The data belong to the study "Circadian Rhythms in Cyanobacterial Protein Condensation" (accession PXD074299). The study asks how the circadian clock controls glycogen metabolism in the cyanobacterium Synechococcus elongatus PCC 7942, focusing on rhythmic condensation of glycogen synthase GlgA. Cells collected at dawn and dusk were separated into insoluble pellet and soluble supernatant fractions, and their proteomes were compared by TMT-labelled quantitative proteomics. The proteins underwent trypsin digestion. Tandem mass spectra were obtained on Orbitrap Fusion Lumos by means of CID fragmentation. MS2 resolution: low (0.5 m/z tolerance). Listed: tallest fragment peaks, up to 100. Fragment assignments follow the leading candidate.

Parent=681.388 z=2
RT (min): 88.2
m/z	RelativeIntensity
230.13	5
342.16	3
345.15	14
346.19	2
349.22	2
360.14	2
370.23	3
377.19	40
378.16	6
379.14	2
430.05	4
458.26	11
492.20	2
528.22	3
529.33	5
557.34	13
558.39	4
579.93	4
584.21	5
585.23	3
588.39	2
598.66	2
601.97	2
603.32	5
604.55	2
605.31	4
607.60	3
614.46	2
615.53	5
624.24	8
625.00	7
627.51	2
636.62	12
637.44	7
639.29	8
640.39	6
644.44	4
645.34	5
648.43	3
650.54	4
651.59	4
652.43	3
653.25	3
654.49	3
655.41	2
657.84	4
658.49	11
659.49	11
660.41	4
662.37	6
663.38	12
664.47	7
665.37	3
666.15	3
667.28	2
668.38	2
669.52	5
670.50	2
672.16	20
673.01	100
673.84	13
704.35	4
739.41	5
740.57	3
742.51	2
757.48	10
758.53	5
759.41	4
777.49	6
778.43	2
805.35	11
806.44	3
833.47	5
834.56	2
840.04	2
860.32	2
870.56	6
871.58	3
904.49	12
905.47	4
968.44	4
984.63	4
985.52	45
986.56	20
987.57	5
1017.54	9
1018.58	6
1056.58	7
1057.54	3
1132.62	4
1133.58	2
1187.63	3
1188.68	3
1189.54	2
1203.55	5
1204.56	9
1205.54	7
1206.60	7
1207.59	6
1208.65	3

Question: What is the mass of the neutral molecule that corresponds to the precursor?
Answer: That works out to 1360.761 Da: (m/z − 1.00728) × 2.

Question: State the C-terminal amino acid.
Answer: R, arginine.

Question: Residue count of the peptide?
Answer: 10 residues in total.

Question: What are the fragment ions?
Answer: y3+ (377.19) | y4+ (492.20) | y5+ (605.31) | y6+ (704.35) | y7+ (805.35) | y8+ (904.49) | y9+ (1017.54) | b1+ (345.15) | b2+ (458.26) | b3+ (557.34) | b4+ (658.49) | b5+ (757.48) | b6+ (870.56) | b7+ (985.52) | b8+ (1056.58) | b9+ (1187.63) | y3-NH3+ (360.14) | b5-H2O+ (739.41) | a3+ (529.33) | precursor-H2O++ (672.16) | y3+ isotope (378.16) | b3+ isotope (558.39) | b5-H2O+ isotope (740.57) | b5+ isotope (758.53) | y7+ isotope (806.44) | b6+ isotope (871.58) | y8+ isotope (905.47) | b7+ isotope (986.56) | y9+ isotope (1018.58) | b8+ isotope (1057.54) | b9+ isotope (1188.68)

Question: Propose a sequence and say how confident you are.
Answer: (tmt)-DIVTVLDAMR, 99%

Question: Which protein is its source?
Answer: Biopolymer transport ExbD like protein (Synpcc7942_2428, Q31KG1), residues 111 to 120.

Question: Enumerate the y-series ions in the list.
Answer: y3, y4, y5, y6, y7, y8 and y9.

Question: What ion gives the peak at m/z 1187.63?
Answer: m/z 1187.63 is due to b9+, that is, the first 9 residues (DIVTVLDAM), charge 1+.